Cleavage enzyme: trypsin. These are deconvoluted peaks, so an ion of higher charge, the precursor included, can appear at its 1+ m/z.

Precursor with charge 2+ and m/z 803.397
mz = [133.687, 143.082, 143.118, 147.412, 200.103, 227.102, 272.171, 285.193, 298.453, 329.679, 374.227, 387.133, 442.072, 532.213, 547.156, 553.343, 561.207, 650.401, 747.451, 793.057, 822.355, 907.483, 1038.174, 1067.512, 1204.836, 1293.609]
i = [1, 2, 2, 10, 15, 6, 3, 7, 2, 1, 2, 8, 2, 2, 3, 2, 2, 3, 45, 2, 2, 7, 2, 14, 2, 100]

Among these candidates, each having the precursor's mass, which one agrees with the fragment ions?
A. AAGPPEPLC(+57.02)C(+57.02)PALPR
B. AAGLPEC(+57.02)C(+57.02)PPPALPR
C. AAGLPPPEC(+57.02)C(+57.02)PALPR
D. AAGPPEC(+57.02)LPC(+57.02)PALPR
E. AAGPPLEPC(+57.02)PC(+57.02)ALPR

Candidate B: AAGLPEC(+57.02)C(+57.02)PPPALPR.

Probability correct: 99%
What each peak is: b2 143.082; b3 200.103; int PE 227.102; y2 272.171; y7^2 374.227; int PEC(+57.02) 387.133; y5 553.343; y6 650.401; y7 747.451; y8 907.483; y9 1067.512; y11 1293.609